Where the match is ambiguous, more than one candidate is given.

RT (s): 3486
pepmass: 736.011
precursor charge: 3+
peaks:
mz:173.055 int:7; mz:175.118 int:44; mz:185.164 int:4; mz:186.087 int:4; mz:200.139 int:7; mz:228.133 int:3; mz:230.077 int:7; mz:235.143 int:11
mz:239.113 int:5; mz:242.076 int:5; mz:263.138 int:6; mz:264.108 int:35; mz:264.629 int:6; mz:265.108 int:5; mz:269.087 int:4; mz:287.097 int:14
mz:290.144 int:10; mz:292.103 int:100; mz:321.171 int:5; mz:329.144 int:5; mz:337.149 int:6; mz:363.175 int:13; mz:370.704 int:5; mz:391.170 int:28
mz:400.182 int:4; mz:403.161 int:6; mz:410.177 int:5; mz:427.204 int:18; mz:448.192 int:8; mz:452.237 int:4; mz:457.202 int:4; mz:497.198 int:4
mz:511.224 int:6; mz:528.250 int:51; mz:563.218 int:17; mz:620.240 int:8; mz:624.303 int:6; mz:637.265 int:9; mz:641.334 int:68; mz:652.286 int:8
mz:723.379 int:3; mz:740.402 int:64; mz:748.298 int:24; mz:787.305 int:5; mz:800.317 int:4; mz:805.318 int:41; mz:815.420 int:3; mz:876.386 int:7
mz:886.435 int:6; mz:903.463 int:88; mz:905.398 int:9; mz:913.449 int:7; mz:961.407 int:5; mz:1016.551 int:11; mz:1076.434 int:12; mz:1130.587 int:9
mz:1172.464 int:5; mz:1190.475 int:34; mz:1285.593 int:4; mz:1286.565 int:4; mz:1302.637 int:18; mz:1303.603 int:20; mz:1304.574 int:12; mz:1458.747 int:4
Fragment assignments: [(173.055, "internal GD"), (175.118, "y1"), (186.087, "internal GQ"), (200.139, "internal NI-CO"), (228.133, "internal NI"), (230.077, "internal DN"), (235.143, "internal YV-CO"), (239.113, "internal TH"), (263.138, "internal YV"), (264.108, "a3"), (264.629, "y4++"), (287.097, "internal GDN"), (290.144, "y2"), (292.103, "b3"), (321.171, "y5++"), (329.144, "internal VGDG"), (363.175, "a4"), (370.704, "y6++"), (391.170, "b4"), (400.182, "internal GDNI"), (403.161, "b9++"), (410.177, "y3-NH3"), (427.204, "y3"), (448.192, "b5"), (452.237, "y7++"), (511.224, "y4-NH3"), (528.250, "y4"), (563.218, "b6"), (620.240, "b7"), (624.303, "y5-NH3"), (641.334, "y5"), (652.286, "b14++"), (723.379, "y6-NH3"), (740.402, "y6"), (748.298, "b8"), (787.305, "b9-H2O"), (805.318, "b9"), (886.435, "y7-NH3"), (903.463, "y7"), (961.407, "b11"), (1016.551, "y8"), (1076.434, "b12"), (1130.587, "y9"), (1172.464, "b13-H2O"), (1190.475, "b13"), (1302.637, "y11")]
Suggested sequence: GN[-17.0265]HVGDGQGVGDNIYVITHDR, 0.70 or none of these, 0.30
Measured neutral mass: 2205.011 Da

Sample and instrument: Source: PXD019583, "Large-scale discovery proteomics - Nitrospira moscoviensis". Material from Nitrospira moscoviensis was analysed. The sample: run type: fraction series; strain: M-1; genome: NZ_CP011801.1; material: cells; medium: NOB mineral salts medium with nitrite; setting: membrane bioreactor, steady state; extract: soluble protein fraction, high pH reversed-phase fractionated; fraction: high pH fraction 3. Enzymatic digestion was performed using trypsin. Note that the instrument was Q Exactive.